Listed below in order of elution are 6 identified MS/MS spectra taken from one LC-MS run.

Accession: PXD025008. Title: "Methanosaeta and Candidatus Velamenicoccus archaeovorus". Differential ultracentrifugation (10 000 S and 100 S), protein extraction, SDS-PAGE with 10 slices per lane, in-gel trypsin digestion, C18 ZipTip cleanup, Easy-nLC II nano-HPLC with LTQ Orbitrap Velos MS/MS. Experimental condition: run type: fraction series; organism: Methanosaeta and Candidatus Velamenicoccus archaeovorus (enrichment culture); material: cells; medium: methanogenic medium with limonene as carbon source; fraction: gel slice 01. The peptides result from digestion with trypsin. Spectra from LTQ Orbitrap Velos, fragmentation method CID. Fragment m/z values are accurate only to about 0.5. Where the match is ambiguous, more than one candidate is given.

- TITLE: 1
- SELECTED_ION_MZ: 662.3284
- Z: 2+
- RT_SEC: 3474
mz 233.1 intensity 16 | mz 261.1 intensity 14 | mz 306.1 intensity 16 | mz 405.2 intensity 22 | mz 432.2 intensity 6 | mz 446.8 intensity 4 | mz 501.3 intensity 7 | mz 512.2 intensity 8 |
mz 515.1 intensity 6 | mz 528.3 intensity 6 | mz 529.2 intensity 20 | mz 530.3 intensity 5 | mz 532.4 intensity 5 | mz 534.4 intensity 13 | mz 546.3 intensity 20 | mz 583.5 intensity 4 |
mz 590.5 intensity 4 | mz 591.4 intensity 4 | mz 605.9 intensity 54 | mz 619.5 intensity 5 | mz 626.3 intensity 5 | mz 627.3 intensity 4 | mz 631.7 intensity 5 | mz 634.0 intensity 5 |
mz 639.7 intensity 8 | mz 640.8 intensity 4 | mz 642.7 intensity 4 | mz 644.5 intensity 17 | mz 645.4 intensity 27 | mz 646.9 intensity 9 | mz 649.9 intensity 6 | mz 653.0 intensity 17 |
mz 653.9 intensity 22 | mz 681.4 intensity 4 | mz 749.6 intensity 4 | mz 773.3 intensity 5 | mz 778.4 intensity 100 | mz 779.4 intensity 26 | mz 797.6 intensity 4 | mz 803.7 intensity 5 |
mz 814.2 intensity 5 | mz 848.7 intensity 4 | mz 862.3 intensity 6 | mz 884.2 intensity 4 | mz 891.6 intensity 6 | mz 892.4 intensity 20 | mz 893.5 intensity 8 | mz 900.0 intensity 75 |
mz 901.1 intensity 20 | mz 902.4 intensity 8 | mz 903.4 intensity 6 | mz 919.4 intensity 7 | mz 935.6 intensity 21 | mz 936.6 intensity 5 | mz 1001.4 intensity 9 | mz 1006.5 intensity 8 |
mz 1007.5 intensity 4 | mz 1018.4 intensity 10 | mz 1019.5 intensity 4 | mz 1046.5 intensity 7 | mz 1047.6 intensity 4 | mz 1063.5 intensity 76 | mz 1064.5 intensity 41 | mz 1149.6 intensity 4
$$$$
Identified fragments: 306.1 -> y2 +MR, 405.2 -> y3 +V, 534.4 -> y4 +E, 681.4 -> y5 +F, 778.4 -> y6 +P, 892.4 -> y7 +N, 446.8 -> y7^2, 1006.5 -> y8 +N, 1063.5 -> y9 +G, 532.4 -> y9^2, 605.9 -> y10^2 +F, 261.1 -> b2 +IF, 432.2 -> b4 +GN, 546.3 -> b5 +N, 919.4 -> b8 +PFE, 1018.4 -> b9 +V, 1149.6 -> b10 +M, 1046.5 -> y9-NH3, 528.3 -> b5-H2O, 529.2 -> b5-NH3, 626.3 -> b6-NH3, 773.3 -> b7-NH3, 902.4 -> b8-NH3, 1001.4 -> b9-NH3, 233.1 -> a2, 530.3 -> b5-NH3+i, 779.4 -> y6+i, 893.5 -> y7+i, 903.4 -> b8-NH3+i, 1007.5 -> y8+i, 1019.5 -> b9+i, 1047.6 -> y9-NH3+i, 1064.5 -> y9+i
Potential peptides:
* IFGNNPFEVMR (confidence 0.99)

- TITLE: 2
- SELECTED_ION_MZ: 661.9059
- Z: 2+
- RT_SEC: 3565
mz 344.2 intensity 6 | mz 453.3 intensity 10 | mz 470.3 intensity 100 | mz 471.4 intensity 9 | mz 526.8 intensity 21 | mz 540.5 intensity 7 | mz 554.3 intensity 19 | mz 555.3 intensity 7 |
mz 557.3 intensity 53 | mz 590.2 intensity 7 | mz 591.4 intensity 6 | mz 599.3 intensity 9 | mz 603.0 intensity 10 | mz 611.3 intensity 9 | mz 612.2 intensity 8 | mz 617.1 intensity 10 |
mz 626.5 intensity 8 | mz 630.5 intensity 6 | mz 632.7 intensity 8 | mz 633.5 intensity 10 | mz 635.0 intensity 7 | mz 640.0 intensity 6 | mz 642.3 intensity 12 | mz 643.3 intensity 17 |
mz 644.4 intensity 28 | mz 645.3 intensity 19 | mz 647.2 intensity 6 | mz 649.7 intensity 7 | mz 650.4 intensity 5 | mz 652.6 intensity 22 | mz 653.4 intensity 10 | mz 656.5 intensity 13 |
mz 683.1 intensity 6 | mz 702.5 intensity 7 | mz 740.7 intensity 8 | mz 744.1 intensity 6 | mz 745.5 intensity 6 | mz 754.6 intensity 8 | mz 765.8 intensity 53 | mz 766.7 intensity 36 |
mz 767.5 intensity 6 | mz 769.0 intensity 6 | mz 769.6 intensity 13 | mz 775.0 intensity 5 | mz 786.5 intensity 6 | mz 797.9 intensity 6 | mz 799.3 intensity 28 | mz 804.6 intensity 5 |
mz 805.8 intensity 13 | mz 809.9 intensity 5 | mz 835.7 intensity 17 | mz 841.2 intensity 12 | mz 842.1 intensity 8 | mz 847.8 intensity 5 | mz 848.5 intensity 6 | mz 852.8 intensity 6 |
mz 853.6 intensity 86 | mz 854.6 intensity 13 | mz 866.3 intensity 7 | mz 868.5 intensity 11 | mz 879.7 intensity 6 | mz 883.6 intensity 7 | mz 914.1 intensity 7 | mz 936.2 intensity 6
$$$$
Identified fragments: 470.3 -> y4, 557.3 -> y5 +S, 656.5 -> y6 +V, 868.5 -> y8 +VL, 554.3 -> b5, 853.6 -> b8 +LVS, 453.3 -> y4-NH3, 471.4 -> y4+i, 555.3 -> b5+i, 854.6 -> b8+i
Potential peptides:
* LIDIVLVSPPTR (confidence 0.90)

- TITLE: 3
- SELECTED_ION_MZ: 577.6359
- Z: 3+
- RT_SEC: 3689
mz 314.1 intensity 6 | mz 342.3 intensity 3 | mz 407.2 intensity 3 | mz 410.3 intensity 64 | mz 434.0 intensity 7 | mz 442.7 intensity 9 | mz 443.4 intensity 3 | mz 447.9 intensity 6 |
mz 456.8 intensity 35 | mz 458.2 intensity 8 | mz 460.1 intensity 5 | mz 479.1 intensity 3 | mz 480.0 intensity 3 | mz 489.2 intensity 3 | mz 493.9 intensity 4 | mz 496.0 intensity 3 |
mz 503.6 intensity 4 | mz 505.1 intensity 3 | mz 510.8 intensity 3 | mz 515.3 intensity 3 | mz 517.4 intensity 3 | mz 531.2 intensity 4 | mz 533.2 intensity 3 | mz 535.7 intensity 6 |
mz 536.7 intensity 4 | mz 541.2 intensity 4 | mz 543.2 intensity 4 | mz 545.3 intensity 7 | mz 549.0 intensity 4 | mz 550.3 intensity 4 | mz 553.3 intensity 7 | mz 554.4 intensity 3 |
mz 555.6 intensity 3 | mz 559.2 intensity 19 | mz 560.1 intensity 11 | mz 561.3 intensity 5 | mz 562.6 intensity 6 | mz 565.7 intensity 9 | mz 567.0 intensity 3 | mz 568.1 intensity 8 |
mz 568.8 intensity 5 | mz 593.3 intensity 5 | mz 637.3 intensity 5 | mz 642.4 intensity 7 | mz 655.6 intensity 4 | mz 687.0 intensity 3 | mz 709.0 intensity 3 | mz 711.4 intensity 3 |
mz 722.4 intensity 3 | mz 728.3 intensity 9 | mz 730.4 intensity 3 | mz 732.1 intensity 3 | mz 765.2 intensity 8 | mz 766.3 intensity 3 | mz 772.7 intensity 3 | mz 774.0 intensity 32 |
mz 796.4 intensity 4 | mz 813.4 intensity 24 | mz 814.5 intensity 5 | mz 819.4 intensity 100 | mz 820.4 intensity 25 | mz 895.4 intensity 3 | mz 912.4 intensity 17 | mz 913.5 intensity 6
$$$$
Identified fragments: 593.3 -> y5, 722.4 -> y6 +E, 819.4 -> y7 +P, 410.3 -> y7^2, 545.3 -> y10^2 +GNV, 637.3 -> y12^2 +IA, 774.0 -> y15^2 +SDA, 458.2 -> b5, 642.4 -> b7 +IA, 813.4 -> b9 +GN, 912.4 -> b10 +V, 456.8 -> b10^2, 553.3 -> b6-H2O, 554.4 -> b6-H2O+i, 814.5 -> b9+i, 820.4 -> y7+i, 913.5 -> b10+i
Potential peptides:
* AISDAIAGNVPEGFELK (confidence 0.99)

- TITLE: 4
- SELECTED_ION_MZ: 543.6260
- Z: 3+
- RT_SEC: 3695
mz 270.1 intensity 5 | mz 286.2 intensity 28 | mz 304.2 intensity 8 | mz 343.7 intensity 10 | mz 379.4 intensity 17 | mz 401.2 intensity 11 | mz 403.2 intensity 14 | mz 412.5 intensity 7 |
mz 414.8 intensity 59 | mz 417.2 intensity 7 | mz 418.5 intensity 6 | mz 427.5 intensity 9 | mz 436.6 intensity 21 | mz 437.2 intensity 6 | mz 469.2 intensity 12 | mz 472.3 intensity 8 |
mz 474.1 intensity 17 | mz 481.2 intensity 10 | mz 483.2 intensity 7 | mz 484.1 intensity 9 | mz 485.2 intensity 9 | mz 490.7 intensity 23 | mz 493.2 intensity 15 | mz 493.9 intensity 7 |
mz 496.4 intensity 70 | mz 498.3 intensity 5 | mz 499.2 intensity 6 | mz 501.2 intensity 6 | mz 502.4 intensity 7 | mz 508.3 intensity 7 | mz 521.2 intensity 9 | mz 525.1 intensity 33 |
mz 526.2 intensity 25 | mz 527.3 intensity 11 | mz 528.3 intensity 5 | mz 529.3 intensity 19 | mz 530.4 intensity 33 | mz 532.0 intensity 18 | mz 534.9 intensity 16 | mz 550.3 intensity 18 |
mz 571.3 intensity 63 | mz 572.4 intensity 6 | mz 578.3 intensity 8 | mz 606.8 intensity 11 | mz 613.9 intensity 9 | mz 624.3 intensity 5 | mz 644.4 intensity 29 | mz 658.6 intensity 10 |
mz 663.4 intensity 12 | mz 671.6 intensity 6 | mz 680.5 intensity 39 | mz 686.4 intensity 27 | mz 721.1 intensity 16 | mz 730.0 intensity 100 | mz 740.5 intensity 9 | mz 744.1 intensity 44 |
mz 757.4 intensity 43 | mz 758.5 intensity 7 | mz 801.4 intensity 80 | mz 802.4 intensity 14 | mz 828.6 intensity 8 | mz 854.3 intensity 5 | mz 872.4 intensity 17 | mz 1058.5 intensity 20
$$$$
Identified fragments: 304.2 -> y2 +ER, 403.2 -> y3 +V, 474.1 -> y4 +A, 571.3 -> y5 +P, 686.4 -> y6 +D, 343.7 -> y6^2, 801.4 -> y7 +D, 401.2 -> y7^2, 872.4 -> y8 +A, 436.6 -> y8^2, 493.2 -> y9^2 +L, 550.3 -> y10^2 +N, 606.8 -> y11^2 +L, 680.5 -> y12^2 +F, 730.0 -> y13^2 +V, 270.1 -> b3 +AVV, 417.2 -> b4 +F, 530.4 -> b5 +L, 644.4 -> b6 +N, 757.4 -> b7 +L, 379.4 -> b7^2, 828.6 -> b8 +A, 414.8 -> b8^2, 472.3 -> b9^2 +D, 1058.5 -> b10 +D, 578.3 -> b11^2 +P, 613.9 -> b12^2 +A, 663.4 -> b13^2 +V, 740.5 -> b7-NH3, 502.4 -> a5, 286.2 -> y2-H2O or y5^2, 572.4 -> y5+i, 758.5 -> b7+i, 802.4 -> y7+i
Potential peptides:
* AVVFLNLADDPAVER (confidence 0.99)

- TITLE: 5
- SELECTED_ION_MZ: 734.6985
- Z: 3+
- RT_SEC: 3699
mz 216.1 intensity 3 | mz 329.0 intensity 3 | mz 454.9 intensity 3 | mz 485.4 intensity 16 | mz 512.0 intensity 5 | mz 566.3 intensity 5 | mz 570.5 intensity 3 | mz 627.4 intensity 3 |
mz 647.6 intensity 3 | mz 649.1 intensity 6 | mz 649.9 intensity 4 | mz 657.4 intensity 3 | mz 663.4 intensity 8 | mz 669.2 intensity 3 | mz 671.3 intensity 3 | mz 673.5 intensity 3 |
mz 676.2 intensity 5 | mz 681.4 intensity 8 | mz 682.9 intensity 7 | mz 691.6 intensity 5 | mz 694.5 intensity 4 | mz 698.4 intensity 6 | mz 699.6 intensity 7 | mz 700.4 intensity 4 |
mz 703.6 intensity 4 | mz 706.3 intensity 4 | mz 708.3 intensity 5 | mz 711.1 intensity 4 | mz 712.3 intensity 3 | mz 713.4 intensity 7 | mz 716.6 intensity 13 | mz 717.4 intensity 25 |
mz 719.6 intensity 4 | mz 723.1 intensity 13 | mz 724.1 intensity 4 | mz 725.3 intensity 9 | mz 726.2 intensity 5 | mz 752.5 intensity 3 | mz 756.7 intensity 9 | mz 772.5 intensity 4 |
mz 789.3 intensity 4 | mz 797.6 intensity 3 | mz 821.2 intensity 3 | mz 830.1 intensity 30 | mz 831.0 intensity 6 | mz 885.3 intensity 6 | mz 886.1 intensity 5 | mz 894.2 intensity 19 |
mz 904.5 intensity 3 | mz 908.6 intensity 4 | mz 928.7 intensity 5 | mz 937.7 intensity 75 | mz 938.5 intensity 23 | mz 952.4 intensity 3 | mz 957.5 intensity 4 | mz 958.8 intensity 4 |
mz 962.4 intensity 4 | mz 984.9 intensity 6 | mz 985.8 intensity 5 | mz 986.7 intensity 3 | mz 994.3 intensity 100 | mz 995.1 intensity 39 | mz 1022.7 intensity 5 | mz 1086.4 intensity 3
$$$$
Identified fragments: 627.4 -> y5, 698.4 -> y6 +A, 908.6 -> y8 +PL, 1022.7 -> y9 +N, 512.0 -> y9^2, 682.9 -> y12^2 +DQV, 756.7 -> y13^2 +M[+15.9949], 830.1 -> y14^2 +F, 894.2 -> y15^2 +Q, 937.7 -> y16^2 +S, 994.3 -> y17^2 +L, 216.1 -> b2 +SQ, 681.4 -> y6-NH3
Potential peptides:
* SQLSQFM[+15.9949]DQVNPLAELTHK (confidence 0.99)

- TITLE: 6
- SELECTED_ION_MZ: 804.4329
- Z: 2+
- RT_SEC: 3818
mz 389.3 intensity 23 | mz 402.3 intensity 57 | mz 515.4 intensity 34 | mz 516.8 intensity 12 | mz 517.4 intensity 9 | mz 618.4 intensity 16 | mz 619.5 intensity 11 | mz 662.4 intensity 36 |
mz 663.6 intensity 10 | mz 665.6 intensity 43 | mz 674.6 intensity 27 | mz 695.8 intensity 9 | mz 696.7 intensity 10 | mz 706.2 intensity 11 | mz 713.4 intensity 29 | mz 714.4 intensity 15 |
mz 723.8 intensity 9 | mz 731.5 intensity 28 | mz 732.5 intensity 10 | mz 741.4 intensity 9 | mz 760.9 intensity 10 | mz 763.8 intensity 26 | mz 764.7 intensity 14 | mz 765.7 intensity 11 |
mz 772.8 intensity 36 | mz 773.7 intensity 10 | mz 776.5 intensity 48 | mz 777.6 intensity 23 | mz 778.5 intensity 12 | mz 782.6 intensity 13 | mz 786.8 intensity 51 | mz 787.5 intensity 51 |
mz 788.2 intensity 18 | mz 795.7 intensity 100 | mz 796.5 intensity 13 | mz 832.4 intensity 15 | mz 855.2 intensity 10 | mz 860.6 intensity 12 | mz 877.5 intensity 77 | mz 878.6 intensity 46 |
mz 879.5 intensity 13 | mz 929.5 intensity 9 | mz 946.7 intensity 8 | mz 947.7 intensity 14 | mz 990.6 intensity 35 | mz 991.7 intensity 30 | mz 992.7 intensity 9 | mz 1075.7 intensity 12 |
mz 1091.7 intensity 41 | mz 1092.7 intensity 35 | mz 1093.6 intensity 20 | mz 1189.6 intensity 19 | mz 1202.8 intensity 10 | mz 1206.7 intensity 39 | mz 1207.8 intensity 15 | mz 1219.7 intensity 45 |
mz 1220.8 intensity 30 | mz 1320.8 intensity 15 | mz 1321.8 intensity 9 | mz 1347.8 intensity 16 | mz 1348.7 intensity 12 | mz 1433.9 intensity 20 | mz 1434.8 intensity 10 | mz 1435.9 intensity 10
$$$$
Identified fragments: 402.3 -> y3 +NLR, 515.4 -> y4 +I, 662.4 -> y5 +F, 776.5 -> y6 +N, 877.5 -> y7 +T, 990.6 -> y8 +L, 1091.7 -> y9 +T, 1219.7 -> y10 +Q, 1347.8 -> y11 +Q, 674.6 -> y11^2, 389.3 -> b3 +M[+15.9949]LQ, 517.4 -> b4 +Q, 618.4 -> b5 +T, 731.5 -> b6 +L, 832.4 -> b7 +T, 946.7 -> b8 +N, 1206.7 -> b10 +FI, 1320.8 -> b11 +N, 1433.9 -> b12 +L, 713.4 -> b6-H2O, 929.5 -> b8-NH3, 1189.6 -> b10-NH3, 795.7 -> prec-H2O^2, 663.6 -> y5+i, 732.5 -> b6+i, 777.6 -> y6+i, 878.6 -> y7+i, 1092.7 -> y9+i, 1207.8 -> b10+i, 1220.8 -> y10+i, 1321.8 -> b11+i, 1348.7 -> y11+i, 1434.8 -> b12+i
Potential peptides:
* M[+15.9949]LQQTLTNFINLR (confidence 0.99)